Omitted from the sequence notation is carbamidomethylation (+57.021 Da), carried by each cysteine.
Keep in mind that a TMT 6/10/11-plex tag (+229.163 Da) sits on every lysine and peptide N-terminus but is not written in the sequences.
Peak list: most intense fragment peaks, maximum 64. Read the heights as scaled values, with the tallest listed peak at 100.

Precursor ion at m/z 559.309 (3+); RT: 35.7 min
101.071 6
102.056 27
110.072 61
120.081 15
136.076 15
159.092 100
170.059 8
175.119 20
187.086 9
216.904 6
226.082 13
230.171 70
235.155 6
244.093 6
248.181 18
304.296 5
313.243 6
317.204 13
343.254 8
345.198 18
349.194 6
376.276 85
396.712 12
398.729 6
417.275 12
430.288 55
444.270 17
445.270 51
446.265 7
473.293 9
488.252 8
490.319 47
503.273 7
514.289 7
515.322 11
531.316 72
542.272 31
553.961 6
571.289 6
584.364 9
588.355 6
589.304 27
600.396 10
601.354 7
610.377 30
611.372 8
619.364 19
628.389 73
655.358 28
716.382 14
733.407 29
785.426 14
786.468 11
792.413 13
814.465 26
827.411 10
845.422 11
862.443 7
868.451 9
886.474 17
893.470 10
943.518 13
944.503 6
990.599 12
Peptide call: SLPTWENENK
Conf.: very strong
Molecular formula: C69[13C]8H120N16[15N]2O23
Explained intensity: 51%
Backbone bonds with an ion: 8 of 9
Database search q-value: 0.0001
Organism: Rattus norvegicus
Neutral mass: 1674.905 Da
Stretches of unproven order: P3-T4
Identified fragments: 102.056 [immonium E], 159.092 [immonium W], 226.082 [int(EN-H2O)], 230.171 [tag ion], 244.093 [int(EN)], 317.204 [b1], 376.276 [y1], 430.288 [b2], 473.293 [y2-NH3], 490.319 [y2], 600.396 [a4], 601.354 [y3-H2O], 610.377 [b4-H2O], 619.364 [y3], 628.389 [b4], 716.382 [y4-NH3], 733.407 [y4], 814.465 [b5], 845.422 [y5-NH3], 862.443 [y5], 943.518 [b6]

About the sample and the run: The sample analysed here came from Rattus norvegicus. Experimental condition: material: adenohypophysis; multiplexed conditions: negative control and GnRH (gonadorelin) treated. The protease used was trypsin. The instrument in this experiment was Q Exactive HF; ions were fragmented by HCD.